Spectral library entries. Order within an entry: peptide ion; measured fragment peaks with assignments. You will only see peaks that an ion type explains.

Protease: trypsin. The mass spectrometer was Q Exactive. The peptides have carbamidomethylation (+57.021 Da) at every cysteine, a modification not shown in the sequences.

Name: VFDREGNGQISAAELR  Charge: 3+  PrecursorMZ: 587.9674
<peaks>
pic 131.082 intensité 8 internal-SA-CO
pic 143.082 intensité 2 internal-AA
pic 158.092 intensité 9 y1-NH3
pic 159.076 intensité 9 internal-SA
pic 173.129 intensité 69 internal-IS-CO
pic 175.119 intensité 22 y1
pic 183.113 intensité 2 internal-IS-H2O
pic 186.087 intensité 6 internal-GQ
pic 201.086 intensité 3 internal-AE
pic 201.123 intensité 28 internal-IS
pic 214.155 intensité 4 internal-QI-CO
pic 219.149 intensité 28 a2
pic 230.114 intensité 3 internal-SAA
pic 242.150 intensité 2 internal-QI
pic 247.144 intensité 7 b2
pic 271.176 intensité 8 y2-NH3
pic 288.203 intensité 41 y2
pic 359.156 intensité 4 internal-SAAE
pic 417.245 intensité 7 y3
pic 488.283 intensité 28 y4
pic 559.320 intensité 30 y5
pic 628.342 intensité 2 y6-H2O
pic 646.352 intensité 100 y6
pic 647.317 intensité 1 b5
pic 704.335 intensité 4 b6
pic 758.377 intensité 4 y14++
pic 759.435 intensité 30 y7
pic 818.379 intensité 10 b7
pic 847.404 intensité 2 a8
pic 870.466 intensité 3 y8-NH3
pic 875.401 intensité 14 b8
pic 887.492 intensité 2 y8
pic 975.463 intensité 10 a9
pic 986.433 intensité 7 b9-NH3
pic 1003.459 intensité 33 b9
</peaks>
Conf.: 99%

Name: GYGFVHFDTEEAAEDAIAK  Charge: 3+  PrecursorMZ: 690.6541
<peaks>
pic 143.082 intensité 4 internal-AA
pic 147.113 intensité 19 y1
pic 157.134 intensité 2 internal-AI-CO
pic 173.092 intensité 6 internal-EA-CO
pic 183.077 intensité 5 internal-EA-H2O
pic 185.129 intensité 2 internal-AI
pic 193.097 intensité 100 a2
pic 200.139 intensité 2 y2-H2O
pic 201.087 intensité 10 internal-EA
pic 201.124 intensité 2 y2-NH3
pic 203.103 intensité 6 internal-TE-CO
pic 217.082 intensité 2 internal-DT
pic 218.150 intensité 27 y2
pic 221.092 intensité 15 b2
pic 227.066 intensité 2 internal-ED-H2O
pic 231.098 intensité 8 internal-TE
pic 237.135 intensité 6 internal-VH
pic 241.082 intensité 4 internal-EE-H2O
pic 245.077 intensité 5 internal-ED
pic 259.093 intensité 2 internal-EE
pic 278.113 intensité 8 b3
pic 285.134 intensité 6 internal-HF
pic 300.155 intensité 4 internal-DAI
pic 316.114 intensité 12 internal-AED
pic 331.234 intensité 9 y3
pic 384.203 intensité 2 internal-FVH
pic 387.151 intensité 18 internal-AAED
pic 400.162 intensité 2 internal-HFD
pic 402.271 intensité 14 y4
pic 441.225 intensité 8 internal-GFVH
pic 499.230 intensité 3 internal-VHFD
pic 517.298 intensité 12 y5
pic 628.330 intensité 2 y6-H2O
pic 646.341 intensité 25 y6
pic 661.309 intensité 5 b6
pic 717.378 intensité 29 y7
pic 788.414 intensité 20 y8
pic 808.379 intensité 2 b7
pic 917.458 intensité 12 y9
pic 923.402 intensité 5 b8
pic 1024.452 intensité 5 b9
pic 1135.487 intensité 3 b10-H2O
pic 1153.494 intensité 7 b10
pic 1262.575 intensité 2 y12
pic 1282.537 intensité 5 b11
pic 1409.640 intensité 2 y13
</peaks>
Conf.: 99%

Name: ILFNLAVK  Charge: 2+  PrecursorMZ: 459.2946
<peaks>
pic 72.082 intensité 3 V immonium
pic 84.082 intensité 1 K-NH3 immonium
pic 86.097 intensité 100 L/I immonium
pic 120.081 intensité 7 F immonium
pic 129.103 intensité 3 y1-H2O
pic 130.087 intensité 2 y1-NH3
pic 147.113 intensité 3 y1
pic 199.181 intensité 25 a2
pic 227.175 intensité 5 b2
pic 228.135 intensité 2 internal-NL
pic 246.182 intensité 4 y2
pic 262.119 intensité 6 internal-FN
pic 299.171 intensité 3 internal-NLA
pic 317.218 intensité 3 y3
pic 375.203 intensité 10 internal-LFN
pic 430.303 intensité 2 y4
pic 446.240 intensité 4 internal-FNLA
pic 544.346 intensité 2 y5
pic 691.415 intensité 11 y6
pic 804.498 intensité 2 y7
</peaks>
Conf.: 99%

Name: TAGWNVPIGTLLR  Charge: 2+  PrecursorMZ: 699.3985
<peaks>
pic 145.097 intensité 15 a2
pic 155.082 intensité 1 b2-H2O
pic 159.092 intensité 27 W immonium
pic 173.092 intensité 10 b2
pic 175.119 intensité 8 y1
pic 186.124 intensité 3 internal-NV-CO
pic 212.103 intensité 3 b3-H2O
pic 214.119 intensité 2 internal-NV
pic 215.139 intensité 2 internal-TL
pic 216.113 intensité 11 internal-GW-CO
pic 230.114 intensité 8 b3
pic 244.108 intensité 10 internal-GW
pic 288.203 intensité 1 y2
pic 301.130 intensité 7 internal-WN
pic 358.151 intensité 9 internal-GWN
pic 388.198 intensité 8 a4
pic 401.288 intensité 1 y3
pic 416.193 intensité 2 b4
pic 457.219 intensité 2 internal-GWNV
pic 512.226 intensité 1 b5-H2O
pic 513.210 intensité 3 b5-NH3
pic 530.237 intensité 2 b5
pic 559.356 intensité 8 y5
pic 601.313 intensité 1 a6
pic 612.278 intensité 2 b6-NH3
pic 629.303 intensité 3 b6
pic 672.442 intensité 2 y6
pic 751.482 intensité 6 y7-H2O
pic 752.465 intensité 2 y7-NH3
pic 769.494 intensité 100 y7
pic 868.563 intensité 10 y8
pic 982.605 intensité 24 y9
pic 1168.685 intensité 2 y10
pic 1225.705 intensité 5 y11
</peaks>
Conf.: 99%